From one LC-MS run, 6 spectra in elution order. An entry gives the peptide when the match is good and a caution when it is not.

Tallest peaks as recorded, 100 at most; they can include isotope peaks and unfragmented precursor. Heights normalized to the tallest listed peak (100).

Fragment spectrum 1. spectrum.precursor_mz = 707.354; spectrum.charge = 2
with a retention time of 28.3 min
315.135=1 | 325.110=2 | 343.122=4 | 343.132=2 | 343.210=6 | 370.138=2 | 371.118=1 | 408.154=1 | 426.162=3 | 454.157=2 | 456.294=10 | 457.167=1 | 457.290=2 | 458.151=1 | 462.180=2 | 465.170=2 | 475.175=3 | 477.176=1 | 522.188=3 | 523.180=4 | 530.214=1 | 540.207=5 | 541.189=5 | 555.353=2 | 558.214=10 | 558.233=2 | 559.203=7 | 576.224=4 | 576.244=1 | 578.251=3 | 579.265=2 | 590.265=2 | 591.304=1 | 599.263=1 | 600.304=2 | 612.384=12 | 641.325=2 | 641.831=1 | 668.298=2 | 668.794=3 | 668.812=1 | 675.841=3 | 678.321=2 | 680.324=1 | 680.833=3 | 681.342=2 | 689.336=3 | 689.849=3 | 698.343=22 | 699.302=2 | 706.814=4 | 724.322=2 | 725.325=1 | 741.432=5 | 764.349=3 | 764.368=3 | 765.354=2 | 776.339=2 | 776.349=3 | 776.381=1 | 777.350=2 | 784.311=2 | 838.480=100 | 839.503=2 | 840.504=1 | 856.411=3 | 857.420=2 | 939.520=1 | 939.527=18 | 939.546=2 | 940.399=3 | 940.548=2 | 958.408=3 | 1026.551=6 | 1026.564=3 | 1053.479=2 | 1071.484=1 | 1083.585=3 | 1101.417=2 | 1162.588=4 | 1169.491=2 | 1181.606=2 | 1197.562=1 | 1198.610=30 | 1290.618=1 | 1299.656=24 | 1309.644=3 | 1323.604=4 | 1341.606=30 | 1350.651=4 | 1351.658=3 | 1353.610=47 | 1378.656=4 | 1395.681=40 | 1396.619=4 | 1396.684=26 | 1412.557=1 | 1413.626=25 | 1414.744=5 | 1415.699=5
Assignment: NTN[+0.9840]GSTPEGVIAPR
How sure: near certain
PTMs: deamidation on N3
Elemental formula: C58H96N18O23
Peak annotations: 343.210 y3, 370.138 b4-H2O, 371.118 b4-NH3, 456.294 y4, 457.167 b5-H2O, 458.151 b5-NH3, 475.175 b5, 555.353 y5, 558.214 b6-H2O, 559.203 b6-NH3, 576.224 b6, 591.304 y12-NH3²⁺, 612.384 y6, 641.325 y13-H2O²⁺, 641.831 y13-H2O²⁺ iso1, 698.343 precursor-H2O²⁺, 741.432 y7, 784.311 b8-H2O, 838.480 y8, 939.527 y9, 940.399 b10-H2O, 958.408 b10, 1026.551 y10, 1053.479 b11-H2O, 1071.484 b11, 1083.585 y11, 1198.610 y12, 1299.656 y13

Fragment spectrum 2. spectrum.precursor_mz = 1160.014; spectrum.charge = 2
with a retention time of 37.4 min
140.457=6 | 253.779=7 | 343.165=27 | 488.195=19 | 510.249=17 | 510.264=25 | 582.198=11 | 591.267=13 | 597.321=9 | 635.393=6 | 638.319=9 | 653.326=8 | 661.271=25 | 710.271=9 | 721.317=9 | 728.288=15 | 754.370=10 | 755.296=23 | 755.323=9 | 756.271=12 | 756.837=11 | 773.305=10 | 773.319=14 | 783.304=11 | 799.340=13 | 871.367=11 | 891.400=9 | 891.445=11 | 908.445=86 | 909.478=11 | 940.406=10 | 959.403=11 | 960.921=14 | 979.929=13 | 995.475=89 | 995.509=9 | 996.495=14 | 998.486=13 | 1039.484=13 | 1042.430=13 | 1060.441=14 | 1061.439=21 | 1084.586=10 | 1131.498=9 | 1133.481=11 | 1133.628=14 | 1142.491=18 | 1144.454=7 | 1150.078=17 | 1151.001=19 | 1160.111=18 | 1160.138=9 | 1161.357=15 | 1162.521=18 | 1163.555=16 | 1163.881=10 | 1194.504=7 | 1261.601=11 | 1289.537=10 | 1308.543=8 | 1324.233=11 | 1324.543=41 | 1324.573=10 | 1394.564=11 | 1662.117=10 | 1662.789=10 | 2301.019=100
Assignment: ENVGSGNN[+0.9840]WTTYSPGTGSFNTK
How sure: toss-up
Alternative assignments: EN[+0.9840]VGSGNNWTTYSPGTGSFNTK (long shot); ENVGSGN[+0.9840]NWTTYSPGTGSFNTK (long shot)
Protein: Fibronectin type III domain-containing protein (D1632_13490, A0A3M7L8R7)
Peak annotations, assuming the first: 343.165 b3, 653.326 y6, 754.370 y7, 755.296 b8-H2O, 756.271 b8-NH3, 773.305 b8, 908.445 y9, 979.929 y19-H2O²⁺, 995.475 y10, 1042.430 b10-H2O, 1060.441 b10, 1144.454 b11-NH3, 1151.001 precursor-H2O²⁺, 1324.543 b12, 1394.564 b13-NH3

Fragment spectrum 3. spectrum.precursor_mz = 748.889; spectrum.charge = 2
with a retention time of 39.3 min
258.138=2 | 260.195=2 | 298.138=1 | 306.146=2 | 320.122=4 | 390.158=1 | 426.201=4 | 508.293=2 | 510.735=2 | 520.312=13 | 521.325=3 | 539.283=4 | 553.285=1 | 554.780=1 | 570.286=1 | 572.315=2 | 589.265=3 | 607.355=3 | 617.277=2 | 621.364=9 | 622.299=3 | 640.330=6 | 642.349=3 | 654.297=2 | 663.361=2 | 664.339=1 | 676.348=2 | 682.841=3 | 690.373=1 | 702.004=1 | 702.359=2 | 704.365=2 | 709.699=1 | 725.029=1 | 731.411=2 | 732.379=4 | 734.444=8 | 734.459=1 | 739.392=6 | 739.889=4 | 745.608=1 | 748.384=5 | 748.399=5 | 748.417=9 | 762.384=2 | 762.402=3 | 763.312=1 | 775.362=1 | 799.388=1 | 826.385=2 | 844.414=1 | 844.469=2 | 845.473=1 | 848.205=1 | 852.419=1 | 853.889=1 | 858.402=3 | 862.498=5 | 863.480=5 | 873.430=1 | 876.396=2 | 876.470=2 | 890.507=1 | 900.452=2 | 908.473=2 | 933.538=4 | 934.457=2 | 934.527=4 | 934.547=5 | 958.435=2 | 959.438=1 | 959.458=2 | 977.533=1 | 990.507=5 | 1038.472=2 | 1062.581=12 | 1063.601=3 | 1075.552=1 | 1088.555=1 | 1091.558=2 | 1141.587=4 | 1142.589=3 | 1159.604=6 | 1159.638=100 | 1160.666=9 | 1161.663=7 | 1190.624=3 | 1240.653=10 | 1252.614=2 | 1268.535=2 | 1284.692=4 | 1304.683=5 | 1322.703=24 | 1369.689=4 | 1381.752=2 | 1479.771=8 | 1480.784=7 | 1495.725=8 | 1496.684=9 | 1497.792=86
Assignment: SSYPQ[+0.9840]AQLTPYIK
How sure: very likely
Alternative assignments: SSYPQAQ[+0.9840]LTPYIK (long shot)
PTMs: deamidation on Q5
Elemental formula: C69H105N15O22
Protein: Thiol-activated cytolysin (D1631_06400, A0A3M7L8Z7)
Peak annotations, assuming the first: 260.195 y2, 298.138 int PQ[+0.9840]A, 320.122 b3-H2O, 426.201 int PQ[+0.9840]AQ, 520.312 y4, 539.283 int PQ[+0.9840]AQL, 621.364 y5, 640.330 int PQ[+0.9840]AQLT, 734.444 y6, 763.312 b7, 858.402 b8-H2O, 862.498 y7, 876.396 b8, 933.538 y8, 934.547 y8 iso1, 959.458 b9-H2O, 1062.581 y9, 1159.638 y10, 1304.683 y11-H2O, 1322.703 y11

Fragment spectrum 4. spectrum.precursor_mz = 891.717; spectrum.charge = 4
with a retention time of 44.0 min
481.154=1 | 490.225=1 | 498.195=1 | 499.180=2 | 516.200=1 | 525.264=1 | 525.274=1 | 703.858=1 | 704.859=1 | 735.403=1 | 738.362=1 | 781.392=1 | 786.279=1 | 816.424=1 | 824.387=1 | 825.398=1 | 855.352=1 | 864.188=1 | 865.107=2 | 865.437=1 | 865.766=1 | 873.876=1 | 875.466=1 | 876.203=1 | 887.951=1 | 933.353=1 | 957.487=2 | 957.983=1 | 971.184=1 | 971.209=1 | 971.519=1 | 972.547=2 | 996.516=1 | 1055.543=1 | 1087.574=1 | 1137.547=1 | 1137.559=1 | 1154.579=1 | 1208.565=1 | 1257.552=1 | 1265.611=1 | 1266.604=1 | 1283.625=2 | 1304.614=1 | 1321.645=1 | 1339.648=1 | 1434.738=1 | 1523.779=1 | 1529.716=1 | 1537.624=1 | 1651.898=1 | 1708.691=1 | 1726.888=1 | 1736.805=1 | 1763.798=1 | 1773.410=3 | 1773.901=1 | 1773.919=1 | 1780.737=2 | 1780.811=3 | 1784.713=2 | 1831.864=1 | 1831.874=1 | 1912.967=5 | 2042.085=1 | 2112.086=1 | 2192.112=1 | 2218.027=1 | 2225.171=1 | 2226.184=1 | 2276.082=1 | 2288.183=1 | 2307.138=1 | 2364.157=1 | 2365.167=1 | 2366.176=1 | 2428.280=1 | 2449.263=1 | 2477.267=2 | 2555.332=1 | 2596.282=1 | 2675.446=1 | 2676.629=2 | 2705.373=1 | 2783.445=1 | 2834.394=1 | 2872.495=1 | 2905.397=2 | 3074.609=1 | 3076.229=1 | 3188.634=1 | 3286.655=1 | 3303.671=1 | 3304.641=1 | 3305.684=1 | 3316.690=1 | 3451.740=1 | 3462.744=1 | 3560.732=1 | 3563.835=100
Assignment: LFDNYKDIQTTIAKPAEDKDGIN[+0.9840]GGGAAILNATK
How sure: toss-up
Peak annotations: 490.225 b4, 781.392 b6, 971.184 y29³⁺, 971.519 y29³⁺ iso1, 972.547 y11, 1087.574 y12, 1137.559 b9, 1321.645 b11-H2O, 1339.648 b11, 1434.738 b12-H2O, 1523.779 b13, 1651.898 b14, 1726.888 y18-H2O, 1912.967 y20, 2112.086 y22, 2192.112 b19, 2225.171 y23, 2226.184 y23 iso1, 2307.138 b20, 2364.157 b21, 2365.167 b21 iso1, 2366.176 b21 iso2, 2449.263 a22, 2477.267 b22, 2555.332 y26, 2783.445 y28, 2834.394 b27, 2905.397 b28, 3074.609 y30, 3188.634 y31, 3286.655 y32-NH3, 3303.671 y32, 3316.690 b32, 3563.835 precursor

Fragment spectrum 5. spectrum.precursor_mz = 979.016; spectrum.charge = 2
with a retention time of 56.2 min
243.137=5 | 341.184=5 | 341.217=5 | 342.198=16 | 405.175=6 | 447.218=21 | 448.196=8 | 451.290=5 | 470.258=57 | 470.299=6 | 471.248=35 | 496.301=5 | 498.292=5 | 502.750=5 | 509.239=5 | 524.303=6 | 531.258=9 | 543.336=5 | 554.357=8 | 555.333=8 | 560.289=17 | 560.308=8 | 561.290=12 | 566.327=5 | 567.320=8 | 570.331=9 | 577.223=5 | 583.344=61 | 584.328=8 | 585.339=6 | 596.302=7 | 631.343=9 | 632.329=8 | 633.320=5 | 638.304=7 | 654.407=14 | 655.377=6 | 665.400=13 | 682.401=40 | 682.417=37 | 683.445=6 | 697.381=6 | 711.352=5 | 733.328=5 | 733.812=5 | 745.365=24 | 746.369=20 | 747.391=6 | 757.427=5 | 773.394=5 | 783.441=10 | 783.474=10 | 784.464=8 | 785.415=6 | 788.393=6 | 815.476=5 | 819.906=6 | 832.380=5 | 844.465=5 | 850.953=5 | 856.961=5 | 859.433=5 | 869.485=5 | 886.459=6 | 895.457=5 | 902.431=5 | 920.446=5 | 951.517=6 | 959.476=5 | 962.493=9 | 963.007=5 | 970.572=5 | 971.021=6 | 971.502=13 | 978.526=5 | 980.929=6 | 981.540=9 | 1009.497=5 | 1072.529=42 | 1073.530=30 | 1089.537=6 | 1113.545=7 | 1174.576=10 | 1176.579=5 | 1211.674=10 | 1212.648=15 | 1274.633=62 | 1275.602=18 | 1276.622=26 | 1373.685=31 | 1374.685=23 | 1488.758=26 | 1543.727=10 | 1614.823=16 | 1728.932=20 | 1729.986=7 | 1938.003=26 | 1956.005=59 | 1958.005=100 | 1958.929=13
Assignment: DLLQLVTTNNVNALENGK picked at isotope +1
How sure: very likely
Alternative assignments: DLLQ[+0.9840]LVTTNNVNALENGK (long shot)
PTMs: none
Elemental formula: C83H142N24O30
Protein: Aminomethyltransferase (gcvT, A0A3M7LE30)
Peak annotations, assuming the first: 341.217 int QLV, 342.198 b3, 447.218 y4, 470.258 b4, 560.308 y5, 566.327 b5-NH3, 583.344 b5, 631.343 y6, 665.400 b6-NH3, 682.417 b6, 783.474 b7, 844.465 y8, 978.526 precursor²⁺, 981.540 b9-NH3, 1072.529 y10, 1073.530 y10 iso1, 1211.674 b11, 1274.633 y12, 1373.685 y13, 1374.685 y13 iso1, 1614.823 y15

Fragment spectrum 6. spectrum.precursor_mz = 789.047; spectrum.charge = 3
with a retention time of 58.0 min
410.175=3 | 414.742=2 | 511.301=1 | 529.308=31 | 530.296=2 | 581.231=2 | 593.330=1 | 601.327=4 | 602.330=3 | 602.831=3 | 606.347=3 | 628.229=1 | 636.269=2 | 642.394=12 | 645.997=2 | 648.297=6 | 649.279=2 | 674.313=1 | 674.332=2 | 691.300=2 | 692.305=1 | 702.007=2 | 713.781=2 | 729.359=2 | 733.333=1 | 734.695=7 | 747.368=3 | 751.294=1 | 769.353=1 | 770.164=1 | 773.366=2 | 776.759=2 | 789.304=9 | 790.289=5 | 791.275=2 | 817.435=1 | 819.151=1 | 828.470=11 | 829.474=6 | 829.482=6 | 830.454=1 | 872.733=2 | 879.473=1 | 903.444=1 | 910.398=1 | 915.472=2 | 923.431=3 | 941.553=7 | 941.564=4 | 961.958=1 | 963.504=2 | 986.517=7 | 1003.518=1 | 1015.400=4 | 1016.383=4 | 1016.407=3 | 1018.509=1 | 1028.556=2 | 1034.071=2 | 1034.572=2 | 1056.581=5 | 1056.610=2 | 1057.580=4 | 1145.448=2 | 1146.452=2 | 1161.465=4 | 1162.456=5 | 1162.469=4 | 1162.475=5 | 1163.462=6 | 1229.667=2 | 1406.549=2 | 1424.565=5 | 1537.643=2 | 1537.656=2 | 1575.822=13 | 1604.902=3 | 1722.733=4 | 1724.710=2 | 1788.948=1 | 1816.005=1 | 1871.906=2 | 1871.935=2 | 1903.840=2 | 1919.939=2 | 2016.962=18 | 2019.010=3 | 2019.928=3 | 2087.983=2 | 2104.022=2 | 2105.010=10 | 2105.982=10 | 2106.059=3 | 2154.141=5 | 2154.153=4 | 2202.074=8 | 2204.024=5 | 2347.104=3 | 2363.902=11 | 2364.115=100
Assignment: YPSPDN[+0.9840]DPQFFDIWLPEKR
How sure: very likely
PTMs: deamidation on N6
Elemental formula: C111H153N25O33
Protein: Alpha/beta hydrolase (D1632_03905, A0A3M7LG72)
Peak annotations: 414.742 y6²⁺, 511.301 y4-H2O, 529.308 y4, 593.330 y9-H2O²⁺, 642.394 y5, 828.470 y6, 829.474 y6 iso1, 903.444 y14²⁺, 941.553 y7, 1015.400 b9, 1016.407 b9 iso1, 1056.581 y8, 1057.580 y8 iso1, 1145.448 b10-NH3, 1146.452 b10-NH3 iso1, 1162.475 b10, 1406.549 b12-H2O, 1424.565 b12, 1537.643 b13, 1575.822 y12, 2087.983 y17-NH3, 2105.010 y17, 2202.074 y18

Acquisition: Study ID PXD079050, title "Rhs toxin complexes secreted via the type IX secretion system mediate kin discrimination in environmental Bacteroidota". Sample origin: Chryseobacterium nematophagum. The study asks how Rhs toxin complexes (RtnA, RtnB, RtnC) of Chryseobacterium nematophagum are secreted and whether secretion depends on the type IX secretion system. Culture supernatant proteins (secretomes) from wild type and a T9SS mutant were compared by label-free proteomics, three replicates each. Recorded for this sample: material: culture supernatant (secreted proteins); genotype: wild type; time: overnight culture; extract: TCA precipitation. Cleaved with trypsin. The data come from timsTOF HT.